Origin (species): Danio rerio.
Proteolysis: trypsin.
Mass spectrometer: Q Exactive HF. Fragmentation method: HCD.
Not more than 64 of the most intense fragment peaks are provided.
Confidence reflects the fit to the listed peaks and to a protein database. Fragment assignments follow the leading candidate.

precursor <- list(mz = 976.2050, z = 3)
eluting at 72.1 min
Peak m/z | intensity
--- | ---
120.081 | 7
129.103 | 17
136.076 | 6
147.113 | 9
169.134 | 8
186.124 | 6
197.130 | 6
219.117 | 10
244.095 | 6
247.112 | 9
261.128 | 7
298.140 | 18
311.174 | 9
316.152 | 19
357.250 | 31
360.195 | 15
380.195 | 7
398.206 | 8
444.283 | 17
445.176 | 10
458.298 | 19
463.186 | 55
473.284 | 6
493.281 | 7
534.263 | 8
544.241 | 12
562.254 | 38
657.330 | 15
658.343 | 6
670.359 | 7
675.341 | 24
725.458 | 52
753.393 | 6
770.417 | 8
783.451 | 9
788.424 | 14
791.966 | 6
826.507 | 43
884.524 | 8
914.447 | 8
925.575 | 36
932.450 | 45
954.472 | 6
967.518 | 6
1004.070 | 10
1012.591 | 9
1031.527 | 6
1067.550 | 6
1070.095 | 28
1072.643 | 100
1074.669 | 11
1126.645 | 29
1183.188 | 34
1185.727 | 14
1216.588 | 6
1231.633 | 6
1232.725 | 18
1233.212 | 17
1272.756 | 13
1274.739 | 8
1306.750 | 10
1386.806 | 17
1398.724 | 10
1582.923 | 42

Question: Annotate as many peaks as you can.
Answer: y1 +K = 147.113, y3 +PI = 357.250, y4 +T = 458.298, y7 +PAV = 725.458, y8 +T = 826.507, y9 +V = 925.575, y10 +F = 1072.643, y11 +I = 1185.727, y12 +S = 1272.756, y13 +N = 1386.806, y15 +PV = 1582.923, y15(2+) = 791.966, y17(2+) +GK = 884.524, y19(2+) +QQ = 1012.591, y20(2+) +D = 1070.095, y21(2+) +L = 1126.645, y22(2+) +L = 1183.188, y23(2+) +V = 1232.725, b3 +DSI = 316.152, b4 +M[Oxidation] = 463.186, b5 +V = 562.254, b6 +L = 675.341, b7 +L = 788.424, b11 = 1216.588, y1-18 = 129.103, y15-17(2+) = 783.451, y19-17(2+) = 1004.070, b3-18 = 298.140, b4-18 = 445.176, b5-18 = 544.241, b6-18 = 657.330, b7-18 = 770.417, b9-64 = 967.518, a5 = 534.263, PV-28 internal = 169.134, GK internal = 186.124, PV internal = 197.130, M[Oxidation]V-28 internal = 219.117, DQ internal = 244.095, M[Oxidation]V internal = 247.112, IM[Oxidation] internal = 261.128, PVN internal = 311.174, IM[Oxidation]V internal = 360.195, PVNS internal = 398.206, IM[Oxidation]VL internal = 473.284, F immonium = 120.081

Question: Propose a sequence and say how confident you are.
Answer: DSIM[Oxidation]VLLDQQGKPVNSIFVTPAVTPIK (confidence 0.99)